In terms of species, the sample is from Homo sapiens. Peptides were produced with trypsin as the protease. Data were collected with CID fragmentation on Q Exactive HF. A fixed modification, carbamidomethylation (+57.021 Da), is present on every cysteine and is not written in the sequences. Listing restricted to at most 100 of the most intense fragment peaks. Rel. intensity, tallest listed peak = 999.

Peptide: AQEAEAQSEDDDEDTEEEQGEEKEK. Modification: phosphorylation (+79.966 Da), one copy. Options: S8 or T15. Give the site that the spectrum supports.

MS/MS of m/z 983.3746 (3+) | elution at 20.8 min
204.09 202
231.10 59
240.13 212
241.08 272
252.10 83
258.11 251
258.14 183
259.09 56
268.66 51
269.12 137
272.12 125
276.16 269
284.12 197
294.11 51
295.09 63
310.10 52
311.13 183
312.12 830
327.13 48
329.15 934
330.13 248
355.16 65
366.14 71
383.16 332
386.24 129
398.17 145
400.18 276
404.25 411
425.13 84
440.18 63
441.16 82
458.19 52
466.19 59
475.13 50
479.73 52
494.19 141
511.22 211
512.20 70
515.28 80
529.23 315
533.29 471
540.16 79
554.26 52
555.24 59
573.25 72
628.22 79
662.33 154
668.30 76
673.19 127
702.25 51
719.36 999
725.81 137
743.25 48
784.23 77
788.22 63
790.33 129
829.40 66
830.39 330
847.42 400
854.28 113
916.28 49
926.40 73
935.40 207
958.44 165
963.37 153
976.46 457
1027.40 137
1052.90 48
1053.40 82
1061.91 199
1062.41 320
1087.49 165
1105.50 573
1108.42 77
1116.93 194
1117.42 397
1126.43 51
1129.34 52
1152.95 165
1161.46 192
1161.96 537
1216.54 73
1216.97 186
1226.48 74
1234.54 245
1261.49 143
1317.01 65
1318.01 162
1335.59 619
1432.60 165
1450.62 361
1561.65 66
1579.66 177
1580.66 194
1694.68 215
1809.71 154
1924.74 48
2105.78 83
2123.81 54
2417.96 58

ion(s): y11 at 1335.59, y12 at 1450.62 and y14 at 1694.68 | fits: S8 | does not fit: T15. Localized to S8: AQEAEAQS[Phospho]EDDDEDTEEEQGEEKEK.

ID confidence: very strong
Fragment annotation:
- y6, 719.36
- b3, 329.15
- b3-NH3, 312.12
- y11, 1335.59
- y9, 1105.50
- y4, 533.29
- y8, 976.46
- y3, 404.25
- y7, 847.42
- y12, 1450.62
- b4-NH3, 383.16
- y7-NH3, 830.39
- y18-H3PO4++ 13C, 1062.41
- b5, 529.23
- b4, 400.18
- internal EE-H2O, 241.08
- y2, 276.16
- internal QE, 258.11
- internal EAE, 330.13
- y10, 1234.54
- y14, 1694.68
- b5-H2O, 511.22
- y18-H3PO4++, 1061.91
- y13 13C, 1580.66
- y20-H3PO4++, 1161.46
- b3-H2O, 311.13
- y2-H2O, 258.14
- y13, 1579.66
- y9-H2O, 1087.49
- y8-H2O, 958.44
- y12-H2O, 1432.60
- y15, 1809.71
- y5, 662.33
- y22-H3PO4++, 1261.49
- y12++, 725.81
- y17++, 1027.40
- y13++, 790.33
- y3-H2O, 386.24
- internal AEA, 272.12
- y4-H2O, 515.28
- y11++, 668.30
- y10-H2O, 1216.54
- b5-NH3, 512.20
- y7-H2O, 829.40
- y13-H2O, 1561.65
- internal TE, 231.10
- internal EE, 259.09
- internal QEAE, 458.19
- y8-H2O++, 479.73
- internal EDDD, 475.13
- y16, 1924.74